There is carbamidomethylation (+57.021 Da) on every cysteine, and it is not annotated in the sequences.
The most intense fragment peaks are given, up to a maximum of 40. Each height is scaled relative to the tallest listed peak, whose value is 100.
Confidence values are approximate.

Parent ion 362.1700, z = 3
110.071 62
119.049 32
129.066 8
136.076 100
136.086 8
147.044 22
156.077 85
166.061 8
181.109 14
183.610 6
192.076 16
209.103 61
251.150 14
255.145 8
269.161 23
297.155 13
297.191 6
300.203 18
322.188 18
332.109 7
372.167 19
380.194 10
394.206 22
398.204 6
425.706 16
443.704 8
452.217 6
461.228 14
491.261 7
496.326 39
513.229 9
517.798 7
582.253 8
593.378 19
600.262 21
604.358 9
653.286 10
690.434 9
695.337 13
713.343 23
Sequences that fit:
- YAHLSDELH, good
PTMs: none
Elemental formula: C48H69N13O16
Theoretical neutral mass: 1083.4985 Da
Precursor error: -9.5 ppm
Bond coverage: 8 of 8
Protein: KH domain-containing, RNA-binding, signal transduction-associated protein 2 (KHDRBS2, Q5VWX1)
Residues: 124-132
Species: Homo sapiens
Measured neutral mass: 1083.488 Da
Fragment matches:
110.071 62 immonium H
119.049 32 unassigned
129.066 8 unassigned
136.076 100 immonium Y
136.086 8 unassigned
147.044 22 unassigned
156.077 85 y1
166.061 8 unassigned
181.109 14 internal-AH-CO
183.610 6 unassigned
192.076 16 unassigned
209.103 61 internal-AH
251.150 14 y2-H2O
255.145 8 unassigned
269.161 23 y2
297.155 13 unassigned
297.191 6 unassigned
300.203 18 unassigned
322.188 18 internal-AHL
332.109 7 internal-SDE
372.167 19 b3
380.194 10 y3-H2O
394.206 22 unassigned
398.204 6 y3
425.706 16 y7(2+)
443.704 8 unassigned
452.217 6 y8-H2O(2+)
461.228 14 y8(2+)
491.261 7 unassigned
496.326 39 unassigned
513.229 9 y4
517.798 7 unassigned
582.253 8 y5-H2O
593.378 19 unassigned
600.262 21 y5
604.358 9 unassigned
653.286 10 unassigned
690.434 9 unassigned
695.337 13 y6-H2O
713.343 23 y6

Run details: Sample: Homo sapiens. These are HCD spectra.